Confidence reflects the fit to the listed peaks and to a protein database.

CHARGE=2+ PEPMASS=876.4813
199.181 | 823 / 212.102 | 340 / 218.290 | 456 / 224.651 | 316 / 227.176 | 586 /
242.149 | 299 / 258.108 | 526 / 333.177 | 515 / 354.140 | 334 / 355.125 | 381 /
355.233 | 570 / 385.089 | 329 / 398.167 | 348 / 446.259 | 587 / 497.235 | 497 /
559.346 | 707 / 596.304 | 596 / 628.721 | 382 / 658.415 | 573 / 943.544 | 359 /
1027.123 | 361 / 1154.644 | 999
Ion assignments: 333.177 (y3), 446.259 (y4), 559.346 (y5), 658.415 (y6), 943.544 (y9), 1154.644 (y11), 227.176 (b2), 355.233 (b3), 199.181 (a2), 212.102 (NP internal), 242.149 (LQ internal), 258.108 (QE internal), 398.167 (PNAD internal), 497.235 (PNADV internal), 596.304 (PNADVV internal)
Proposed peptide: ILQENPNADVVILGEK
Confidence in the match: secure
Mods: none
Elemental formula: C77H130N20O26
Theoretical neutral mass: 1750.9465 Da
Backbone bonds with an ion: 8 of 15
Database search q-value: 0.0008
Source protein: ATP synthase subunit gamma (KXV57_003416, A0A229XZW4)
Species: Aspergillus fumigatus
Measured neutral mass: 1750.948 Da
Order not shown by the fragments: E4-N5, P6-N7, A8-V10, G14-K16

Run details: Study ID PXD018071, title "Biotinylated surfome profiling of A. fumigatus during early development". Sampled organism(s): Aspergillus fumigatus CEA10. The sample: strain: CEA10; extract: SDS buffer extract. The protease here was trypsin. Acquisition was done on Q Exactive HF.